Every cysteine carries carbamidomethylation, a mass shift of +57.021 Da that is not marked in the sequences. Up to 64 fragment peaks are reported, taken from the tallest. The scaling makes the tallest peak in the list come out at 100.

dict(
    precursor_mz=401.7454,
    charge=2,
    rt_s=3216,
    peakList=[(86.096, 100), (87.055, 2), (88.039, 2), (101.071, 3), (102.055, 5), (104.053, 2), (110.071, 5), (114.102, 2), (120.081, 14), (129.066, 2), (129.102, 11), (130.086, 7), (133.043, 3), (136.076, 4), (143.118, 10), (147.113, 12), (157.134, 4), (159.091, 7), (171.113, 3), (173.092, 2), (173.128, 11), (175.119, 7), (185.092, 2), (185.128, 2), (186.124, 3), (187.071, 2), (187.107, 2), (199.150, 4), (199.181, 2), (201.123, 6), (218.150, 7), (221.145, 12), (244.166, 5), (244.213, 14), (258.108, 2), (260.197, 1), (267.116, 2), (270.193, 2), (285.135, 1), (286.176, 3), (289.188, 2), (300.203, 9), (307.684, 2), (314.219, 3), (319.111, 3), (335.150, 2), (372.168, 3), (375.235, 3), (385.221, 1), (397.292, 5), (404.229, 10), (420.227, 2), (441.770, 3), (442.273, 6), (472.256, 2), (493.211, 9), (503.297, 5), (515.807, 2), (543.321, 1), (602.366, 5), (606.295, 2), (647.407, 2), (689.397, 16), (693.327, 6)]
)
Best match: ISVVWAK
ID confidence: 0.99
Modified residues: none; Calculated mass: 801.4749 Da; Precursor error: +1.7 ppm; Matched intensity: 52%; Cleavages seen: 6 of 6; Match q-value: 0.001; Protein match: HEAT repeat domain containing protein (EHI_097470, C4M930); Residues: 67-73; Organism: Entamoeba histolytica
Matched peaks: 147.113 = y1 | 218.150 = y2 | 404.229 = y3 | 503.297 = y4 | 602.366 = y5 | 689.397 = y6 | 201.123 = b2 | 129.102 = y1-H2O | 130.086 = y1-NH3 | 173.128 = a2 | 187.107 = SV internal | 286.176 = SVV internal | 385.221 = VVW internal | 472.256 = SVVW internal | 86.096 = immonium L/I | 159.091 = immonium W

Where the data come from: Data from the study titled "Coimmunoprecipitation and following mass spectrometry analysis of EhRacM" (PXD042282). The sample analysed here came from Entamoeba histolytica HM-1:IMSS. The peptides come from proteins digested with trypsin. The spectra were recorded on Orbitrap Fusion Lumos.